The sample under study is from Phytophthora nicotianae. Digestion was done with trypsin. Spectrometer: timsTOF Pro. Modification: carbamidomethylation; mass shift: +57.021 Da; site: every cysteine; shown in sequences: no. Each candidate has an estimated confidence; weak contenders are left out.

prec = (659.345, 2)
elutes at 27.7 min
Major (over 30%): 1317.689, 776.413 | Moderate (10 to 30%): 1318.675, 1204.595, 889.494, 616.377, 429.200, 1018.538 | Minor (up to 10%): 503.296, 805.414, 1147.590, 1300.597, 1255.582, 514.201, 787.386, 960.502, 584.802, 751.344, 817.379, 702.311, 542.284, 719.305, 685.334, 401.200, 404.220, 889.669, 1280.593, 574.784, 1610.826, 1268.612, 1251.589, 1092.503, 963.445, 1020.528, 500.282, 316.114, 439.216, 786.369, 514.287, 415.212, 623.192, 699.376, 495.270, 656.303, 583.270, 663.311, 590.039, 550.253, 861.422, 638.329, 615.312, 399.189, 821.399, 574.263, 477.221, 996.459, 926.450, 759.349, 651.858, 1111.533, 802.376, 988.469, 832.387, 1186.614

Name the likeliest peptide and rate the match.
IGEELCINTIR
Confidence: confident

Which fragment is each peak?
503.296 = y4 | 616.377 = y5 | 776.413 = y6 | 889.494 = y7 | 1018.538 = y8 | 1147.590 = y9 | 1204.595 = y10 | 429.200 = b4 | 542.284 = b5 | 702.311 = b6 | 514.287 = a5 | 1317.689 = parent | 316.114 = internal GEE

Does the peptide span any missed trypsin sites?
No missed cleavages.

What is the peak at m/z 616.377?
At m/z 616.377: y5, corresponding to the last 5 residues (INTIR), charge 1+.

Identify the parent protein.
Transketolase (L916_00996, W2JT15), residues 11 to 21; it is shared, with other genes numbering 3.